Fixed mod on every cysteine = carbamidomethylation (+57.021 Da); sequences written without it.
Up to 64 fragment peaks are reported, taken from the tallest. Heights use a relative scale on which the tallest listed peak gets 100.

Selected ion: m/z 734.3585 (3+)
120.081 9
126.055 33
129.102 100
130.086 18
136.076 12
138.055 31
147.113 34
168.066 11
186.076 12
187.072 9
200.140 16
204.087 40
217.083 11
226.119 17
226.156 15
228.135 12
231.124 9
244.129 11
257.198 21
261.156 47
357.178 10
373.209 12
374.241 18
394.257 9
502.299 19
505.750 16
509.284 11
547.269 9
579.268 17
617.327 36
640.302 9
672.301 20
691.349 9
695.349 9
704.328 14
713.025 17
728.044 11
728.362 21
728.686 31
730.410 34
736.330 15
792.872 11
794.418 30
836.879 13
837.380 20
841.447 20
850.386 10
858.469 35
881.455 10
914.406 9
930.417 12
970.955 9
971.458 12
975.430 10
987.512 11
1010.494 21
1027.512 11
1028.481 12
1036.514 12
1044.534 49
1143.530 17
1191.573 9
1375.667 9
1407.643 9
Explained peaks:
129.102 → b2++
130.086 → y1-NH3
147.113 → y1
187.072 → int. DA
200.140 → int. LN-CO
217.083 → int. SE
228.135 → int. LN
244.129 → y2-NH3
257.198 → b2
261.156 → y2
357.178 → int. QLD
374.241 → y3
394.257 → b3
502.299 → y4
505.750 → b9++
509.284 → b4
579.268 → b10++
617.327 → y5
672.301 → b12++
695.349 → b6
704.328 → y12++
713.025 → parent-CH4SO+++
728.686 → parent-NH3+++
730.410 → y6
736.330 → b13++
792.872 → b14++
794.418 → b7
841.447 → y7-NH3
850.386 → b15++
858.469 → y7
881.455 → b8
970.955 → b17++
971.458 → b17++ 13C
987.512 → y8
1010.494 → b9
1027.512 → y9-NH3
1044.534 → y9
1191.573 → y10
1407.643 → y12
What it could be:
#1 KKHN[Deamidated]DAVSEM[Oxidation]GEQLDQLNK - confident
Modifications: deamidation on N4 and oxidation on M10 | Chemical formula: C90H149N27O35S | Monoisotopic mass: 2200.0430 Da | Precursor error: +4.8 ppm | Backbone bonds with an ion: 16 of 18 | Neutral mass: 2200.054 Da | Order taken from the database: D5-A6

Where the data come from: Derived from Bombyx mori. Recorded for this sample: extract: HILIC glycopeptide enrichment, trypsin in-solution digest. The enzyme used for digestion was trypsin. Which instrument and fragmentation? Q Exactive HF and HCD.